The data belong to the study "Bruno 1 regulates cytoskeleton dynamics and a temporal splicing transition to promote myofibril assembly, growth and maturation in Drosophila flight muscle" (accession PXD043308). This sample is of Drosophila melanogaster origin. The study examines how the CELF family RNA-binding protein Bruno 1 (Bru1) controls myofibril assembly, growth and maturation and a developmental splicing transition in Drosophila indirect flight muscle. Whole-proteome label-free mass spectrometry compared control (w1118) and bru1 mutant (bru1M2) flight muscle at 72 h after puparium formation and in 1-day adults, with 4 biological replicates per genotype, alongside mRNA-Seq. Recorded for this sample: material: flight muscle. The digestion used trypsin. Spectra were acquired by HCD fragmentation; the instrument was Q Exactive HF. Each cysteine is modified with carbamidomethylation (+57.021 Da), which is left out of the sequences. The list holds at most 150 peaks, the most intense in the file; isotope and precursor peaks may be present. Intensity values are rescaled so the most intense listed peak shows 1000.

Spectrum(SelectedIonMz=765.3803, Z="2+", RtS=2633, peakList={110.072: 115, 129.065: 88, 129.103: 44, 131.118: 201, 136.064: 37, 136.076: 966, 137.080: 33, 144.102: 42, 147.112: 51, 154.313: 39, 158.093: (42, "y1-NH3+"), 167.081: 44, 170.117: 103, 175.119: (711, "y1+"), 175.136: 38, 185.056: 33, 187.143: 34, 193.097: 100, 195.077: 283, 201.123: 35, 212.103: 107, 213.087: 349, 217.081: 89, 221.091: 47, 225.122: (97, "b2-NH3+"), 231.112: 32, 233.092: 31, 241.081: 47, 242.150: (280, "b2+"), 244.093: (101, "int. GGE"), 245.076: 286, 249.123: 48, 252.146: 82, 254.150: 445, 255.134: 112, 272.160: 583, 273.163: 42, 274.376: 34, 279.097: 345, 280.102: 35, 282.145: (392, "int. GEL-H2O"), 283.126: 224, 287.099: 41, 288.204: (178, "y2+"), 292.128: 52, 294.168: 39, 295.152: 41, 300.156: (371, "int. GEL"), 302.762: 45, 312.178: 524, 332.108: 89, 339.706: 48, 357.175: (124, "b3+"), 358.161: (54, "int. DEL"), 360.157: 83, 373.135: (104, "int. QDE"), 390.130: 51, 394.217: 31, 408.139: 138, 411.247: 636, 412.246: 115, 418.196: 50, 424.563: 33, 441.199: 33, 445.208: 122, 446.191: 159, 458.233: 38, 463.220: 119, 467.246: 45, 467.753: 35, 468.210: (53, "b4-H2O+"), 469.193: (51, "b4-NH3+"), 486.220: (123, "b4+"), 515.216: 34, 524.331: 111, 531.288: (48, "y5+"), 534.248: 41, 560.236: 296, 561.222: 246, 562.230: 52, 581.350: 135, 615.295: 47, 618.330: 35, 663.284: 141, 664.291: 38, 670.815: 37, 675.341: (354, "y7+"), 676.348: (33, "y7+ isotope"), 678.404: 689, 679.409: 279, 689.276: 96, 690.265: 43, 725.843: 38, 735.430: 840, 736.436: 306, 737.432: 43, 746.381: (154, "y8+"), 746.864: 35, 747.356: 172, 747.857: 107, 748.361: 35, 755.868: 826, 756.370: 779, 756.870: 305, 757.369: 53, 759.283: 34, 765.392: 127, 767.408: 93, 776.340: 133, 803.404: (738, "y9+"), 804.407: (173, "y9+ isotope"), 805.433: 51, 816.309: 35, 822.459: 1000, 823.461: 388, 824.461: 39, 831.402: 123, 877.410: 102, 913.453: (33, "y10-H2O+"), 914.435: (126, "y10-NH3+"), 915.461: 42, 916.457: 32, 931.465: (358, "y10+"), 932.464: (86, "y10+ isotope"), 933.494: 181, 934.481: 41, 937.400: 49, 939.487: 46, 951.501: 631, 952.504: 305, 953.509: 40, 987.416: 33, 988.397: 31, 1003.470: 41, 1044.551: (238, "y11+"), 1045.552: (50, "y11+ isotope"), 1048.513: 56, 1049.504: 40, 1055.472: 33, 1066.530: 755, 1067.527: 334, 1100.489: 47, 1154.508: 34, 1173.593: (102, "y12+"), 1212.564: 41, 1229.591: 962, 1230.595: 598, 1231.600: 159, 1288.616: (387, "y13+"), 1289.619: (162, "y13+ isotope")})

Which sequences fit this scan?
LQDELQGAGSGGELR
Confidence in the match: very strong, 99%
Alternative assignments: none close

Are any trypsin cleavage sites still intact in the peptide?
The peptide contains none.